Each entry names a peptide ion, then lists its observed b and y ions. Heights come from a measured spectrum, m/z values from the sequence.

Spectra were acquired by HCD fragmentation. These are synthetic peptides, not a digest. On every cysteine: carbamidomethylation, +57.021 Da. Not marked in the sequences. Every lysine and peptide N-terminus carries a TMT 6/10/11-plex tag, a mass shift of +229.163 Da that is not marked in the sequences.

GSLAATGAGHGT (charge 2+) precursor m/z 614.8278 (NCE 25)
314.146(18) y3
371.167(14) y4
442.204(4) y5
487.308(2) b3
499.226(6) y6
526.788(100) b10²⁺
555.299(73) b11²⁺
558.345(6) b4
600.274(6) y7
629.382(9) b5
671.311(2) y8
730.430(7) b6
742.348(1) y9
787.451(6) b7
858.488(17) b8
915.510(36) b9

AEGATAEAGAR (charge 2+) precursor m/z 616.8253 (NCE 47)
175.119(100) y1
246.156(7) y2
301.207(39) b1
303.178(13) y3
374.215(87) y4
402.204(4) y9²⁺
430.250(29) b2
487.271(28) b3
503.257(7) y5
558.308(43) b4
574.294(12) y6
659.356(53) b5
675.342(6) y7
730.393(35) b6
746.379(4) y8
803.401(26) y9
859.436(27) b7
930.473(6) b8
932.443(10) y10
987.494(5) b9

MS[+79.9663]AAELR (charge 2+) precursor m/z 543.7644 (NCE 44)
175.119(100) y1
288.203(98) y2
361.211(21) b1
417.246(3) y3
488.283(6) y4
528.209(2) b2
559.320(11) y5
599.246(4) b3
670.283(4) b4
799.326(3) b5